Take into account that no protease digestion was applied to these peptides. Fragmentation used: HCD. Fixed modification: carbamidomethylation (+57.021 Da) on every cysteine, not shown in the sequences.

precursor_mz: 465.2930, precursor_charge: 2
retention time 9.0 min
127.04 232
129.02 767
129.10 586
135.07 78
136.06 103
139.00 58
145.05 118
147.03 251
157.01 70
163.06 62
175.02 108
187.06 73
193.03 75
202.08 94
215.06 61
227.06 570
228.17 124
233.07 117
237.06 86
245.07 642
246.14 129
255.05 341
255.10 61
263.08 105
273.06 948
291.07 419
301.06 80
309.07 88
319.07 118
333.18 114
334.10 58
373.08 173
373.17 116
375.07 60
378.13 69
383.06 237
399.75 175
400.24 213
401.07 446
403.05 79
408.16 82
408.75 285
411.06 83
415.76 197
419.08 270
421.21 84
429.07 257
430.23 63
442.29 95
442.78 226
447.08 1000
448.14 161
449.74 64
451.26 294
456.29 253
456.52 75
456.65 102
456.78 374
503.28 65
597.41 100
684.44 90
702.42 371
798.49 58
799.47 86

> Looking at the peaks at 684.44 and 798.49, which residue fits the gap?
Here the gap is 114.05, a match for asparagine (N) with its residue mass of 114.04.

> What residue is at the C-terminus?
Residue: leucine or isoleucine (L/I).

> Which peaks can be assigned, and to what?
| m/z | ion |
|---|---|
| 456.78 | p-NH3^2+ |
| 702.42 | y6 |
| 456.29 | p-H2O^2+ |
| 415.76 | y7^2+ |
| 399.75 | b7^2+ |
| 246.14 | y2 |
| 228.17 | b2 |
| 333.18 | y3 |
| 597.41 | b5 |
| 684.44 | b6 |
| 798.49 | b7 |

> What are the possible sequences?
1. VKKQISNL (0.99)

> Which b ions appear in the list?
b2, b5, b6 and b7.